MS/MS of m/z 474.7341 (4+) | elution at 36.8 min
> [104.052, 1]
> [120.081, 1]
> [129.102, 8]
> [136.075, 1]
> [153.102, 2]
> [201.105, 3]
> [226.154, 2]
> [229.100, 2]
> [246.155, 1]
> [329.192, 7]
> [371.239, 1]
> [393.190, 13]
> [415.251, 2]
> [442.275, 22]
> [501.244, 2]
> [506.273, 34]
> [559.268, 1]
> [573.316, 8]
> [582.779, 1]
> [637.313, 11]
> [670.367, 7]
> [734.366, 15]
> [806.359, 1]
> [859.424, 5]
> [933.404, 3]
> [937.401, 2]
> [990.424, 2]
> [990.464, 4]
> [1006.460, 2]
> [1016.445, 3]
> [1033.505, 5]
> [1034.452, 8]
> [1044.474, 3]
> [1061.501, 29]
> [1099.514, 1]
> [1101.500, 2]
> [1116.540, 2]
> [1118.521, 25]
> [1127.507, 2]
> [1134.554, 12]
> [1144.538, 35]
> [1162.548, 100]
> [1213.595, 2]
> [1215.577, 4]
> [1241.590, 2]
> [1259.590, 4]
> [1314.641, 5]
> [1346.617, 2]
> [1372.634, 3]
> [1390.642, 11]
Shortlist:
#1 KPMSQMRMATPMLM[Oxidation]RA	0.99
Formula: C77H138N24O21S5
Calculated monoisotopic mass: 1894.9072 Da
Matched intensity: 79%
Order not fixed by the main ion series: K1-P2, M3-R7, R15-A16
Interpreted peaks: 246.155 y2, 393.190 y3, 506.273 y4, 637.313 y5, 734.366 y6, 226.154 b2, 859.424 b7, 990.464 b8, 1061.501 b9, 1162.548 b10, 1259.590 b11, 1390.642 b12, 329.192 y3-CH4SO, 442.275 y4-CH4SO, 573.316 y5-CH4SO, 670.367 y6-CH4SO, 1044.474 b9-NH3, 1144.538 b10-H2O, 1241.590 b11-H2O, 1372.634 b12-H2O, 1033.505 a9, 1134.554 a10, 201.105 int PM-CO, 229.100 int PM, 104.052 immonium M

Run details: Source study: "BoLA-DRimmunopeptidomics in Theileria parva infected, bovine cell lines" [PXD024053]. This one is from Bos taurus. Immunopeptidomics of Theileria parva-infected bovine lymphocyte cell lines with defined BoLA genotypes, to identify parasite peptides presented by BoLA-I and BoLA-DR as candidate T-cell antigens. These runs hold BoLA-DR (ILA-21) eluted peptides from individual cell lines, split into pooled odd and even HPLC fractions. The experiment did not involve protease digestion of the sample.